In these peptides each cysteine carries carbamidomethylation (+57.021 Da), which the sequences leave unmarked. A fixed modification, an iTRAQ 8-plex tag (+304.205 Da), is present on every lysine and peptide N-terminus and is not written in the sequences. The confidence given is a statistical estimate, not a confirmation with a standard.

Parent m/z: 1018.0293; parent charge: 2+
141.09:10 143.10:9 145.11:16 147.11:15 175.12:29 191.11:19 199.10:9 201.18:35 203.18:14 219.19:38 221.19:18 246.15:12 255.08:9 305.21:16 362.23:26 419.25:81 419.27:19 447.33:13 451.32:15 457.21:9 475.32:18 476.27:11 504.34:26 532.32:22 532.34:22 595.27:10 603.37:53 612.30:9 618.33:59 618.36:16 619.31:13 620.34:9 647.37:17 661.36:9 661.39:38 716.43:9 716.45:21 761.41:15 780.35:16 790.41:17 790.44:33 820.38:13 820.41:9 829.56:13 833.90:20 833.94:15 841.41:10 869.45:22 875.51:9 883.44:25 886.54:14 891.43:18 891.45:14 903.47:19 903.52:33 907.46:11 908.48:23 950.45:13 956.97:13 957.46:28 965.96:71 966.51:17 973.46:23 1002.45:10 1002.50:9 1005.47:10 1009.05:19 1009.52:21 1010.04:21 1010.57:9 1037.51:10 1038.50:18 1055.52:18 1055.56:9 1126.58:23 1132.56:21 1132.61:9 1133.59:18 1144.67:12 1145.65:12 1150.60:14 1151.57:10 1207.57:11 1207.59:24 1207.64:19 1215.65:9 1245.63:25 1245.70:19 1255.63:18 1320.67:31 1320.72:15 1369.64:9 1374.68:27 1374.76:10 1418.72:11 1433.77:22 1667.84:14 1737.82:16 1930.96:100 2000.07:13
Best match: NLEEIIQASDAAMVAR
Conf.: almost certain
Also possible: n/a
Backbone bonds with an ion: 11 of 15
Protein's organism: Arachis hypogaea
Neutral mass: 2034.044 Da
What each peak is:
175.12 y1
246.15 y2
476.27 y4
618.33 y6
820.41 y8
891.43 y9
1132.56 y11
419.25 b1
532.34 b2
661.39 b3
790.44 b4
903.52 b5
1144.67 b7
1002.45 y10-NH3
504.34 a2
1009.05 p-H2O++
1009.52 p-NH3++
305.21 intact tag

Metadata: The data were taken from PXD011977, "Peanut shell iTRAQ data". Sampled organism(s): Arachis hypogaea. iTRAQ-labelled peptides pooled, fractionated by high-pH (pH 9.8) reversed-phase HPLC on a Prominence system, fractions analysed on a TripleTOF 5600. Conditions of this sample: run type: fraction series; material: shell; extract: high-pH reversed-phase peptide fraction; itraq channels: mixed treatment conditions. The digestion used trypsin. The instrument was TripleTOF 5600.